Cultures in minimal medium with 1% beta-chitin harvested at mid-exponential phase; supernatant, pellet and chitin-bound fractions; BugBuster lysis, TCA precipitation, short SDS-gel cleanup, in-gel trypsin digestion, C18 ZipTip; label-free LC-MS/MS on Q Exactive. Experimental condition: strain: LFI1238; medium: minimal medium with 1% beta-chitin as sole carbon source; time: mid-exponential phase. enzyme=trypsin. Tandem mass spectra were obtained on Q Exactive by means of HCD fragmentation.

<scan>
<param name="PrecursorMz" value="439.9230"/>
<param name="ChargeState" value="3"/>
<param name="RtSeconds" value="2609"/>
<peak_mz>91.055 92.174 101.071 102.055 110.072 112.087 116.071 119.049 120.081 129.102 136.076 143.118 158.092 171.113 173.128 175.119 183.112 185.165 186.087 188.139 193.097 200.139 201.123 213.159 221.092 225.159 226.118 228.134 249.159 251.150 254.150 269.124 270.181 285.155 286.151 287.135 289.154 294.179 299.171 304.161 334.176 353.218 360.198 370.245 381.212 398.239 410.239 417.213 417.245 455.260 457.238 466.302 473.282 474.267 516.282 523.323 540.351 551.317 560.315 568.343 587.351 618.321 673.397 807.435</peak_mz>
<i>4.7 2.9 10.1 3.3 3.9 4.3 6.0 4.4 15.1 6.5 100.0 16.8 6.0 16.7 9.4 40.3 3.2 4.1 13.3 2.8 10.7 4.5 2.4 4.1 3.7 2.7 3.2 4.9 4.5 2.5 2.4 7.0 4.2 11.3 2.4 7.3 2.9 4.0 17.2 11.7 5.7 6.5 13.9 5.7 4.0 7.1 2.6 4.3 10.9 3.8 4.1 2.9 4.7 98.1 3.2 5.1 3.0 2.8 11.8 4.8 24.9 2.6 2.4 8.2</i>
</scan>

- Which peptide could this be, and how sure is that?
  IGQVLGYLGLER
Probability correct: 99%

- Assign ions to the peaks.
  175.119 y1; 304.161 y2; 417.245 y3; 474.267 y4; 587.351 y5; 294.179 y5(2+); 807.435 y7; 171.113 b2; 299.171 b3; 398.239 b4; 568.343 b6; 158.092 y1-NH3; 286.151 y2-H2O; 287.135 y2-NH3; 457.238 y4-NH3; 381.212 b4-NH3; 551.317 b6-NH3; 143.118 a2; 370.245 a4; 540.351 a6; 185.165 int. VL-CO; 186.087 int. GQ; 193.097 int. GY-CO; 200.139 int. QV-CO; 213.159 int. VL; 221.092 int. GY; 228.134 int. QV; 270.181 int. VLG; 285.155 int. GQV; 334.176 int. LGY; 101.071 imm(Q); 102.055 imm(E); 112.087 imm(R-NH3); 136.076 imm(Y)

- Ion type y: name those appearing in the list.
  y1, y2, y3, y4, y5 and y7.